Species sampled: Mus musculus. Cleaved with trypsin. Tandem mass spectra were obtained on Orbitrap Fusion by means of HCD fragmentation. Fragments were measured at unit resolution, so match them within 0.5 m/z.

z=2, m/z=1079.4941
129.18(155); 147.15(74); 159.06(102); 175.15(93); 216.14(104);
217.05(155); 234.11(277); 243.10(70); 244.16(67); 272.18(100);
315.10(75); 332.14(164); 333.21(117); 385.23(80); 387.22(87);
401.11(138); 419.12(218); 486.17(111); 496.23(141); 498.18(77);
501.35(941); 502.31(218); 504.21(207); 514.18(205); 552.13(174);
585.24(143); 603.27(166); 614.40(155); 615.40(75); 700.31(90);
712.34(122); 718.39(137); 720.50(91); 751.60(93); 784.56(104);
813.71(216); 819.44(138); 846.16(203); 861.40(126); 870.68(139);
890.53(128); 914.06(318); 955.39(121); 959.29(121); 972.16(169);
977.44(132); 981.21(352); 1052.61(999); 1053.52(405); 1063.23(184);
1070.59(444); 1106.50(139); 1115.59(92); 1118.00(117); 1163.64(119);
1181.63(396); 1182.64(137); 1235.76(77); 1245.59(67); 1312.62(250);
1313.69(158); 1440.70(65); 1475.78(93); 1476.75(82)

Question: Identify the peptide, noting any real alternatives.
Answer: SEDSLADQMEPTCHLPAVSK
ID confidence: 0.99

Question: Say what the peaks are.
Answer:
  1052.61 y10
  501.35 y5
  1070.59 precursor-H2O++
  1053.52 y10 isotope
  1181.63 y11
  914.06 y17++
  234.11 y2
  1312.62 y12
  502.31 y5 isotope
  419.12 b4
  504.21 a5
  514.18 b5-H2O
  603.27 b6
  332.14 b3
  1313.69 y12 isotope
  614.40 y6
  129.18 y1-H2O
  217.05 b2
  585.24 b6-H2O
  1106.50 b10
  870.68 y16++
  401.11 b4-H2O
  718.39 b7
  1182.64 y11 isotope
  977.44 b9
  959.29 b9-H2O
  955.39 y9
  1163.64 y11-H2O
  333.21 y3
  216.14 y2-H2O
  700.31 b7-H2O
  387.22 y4-NH3
  615.40 y6 isotope
  147.15 y1
  1440.70 y13

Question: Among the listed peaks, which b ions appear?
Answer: b2, b3, b4, b6, b7, b9 and b10.

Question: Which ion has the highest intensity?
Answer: The ion y10 gives the peak at m/z 1052.61; it corresponds to the last 10 residues (PTCHLPAVSK), charge 1+.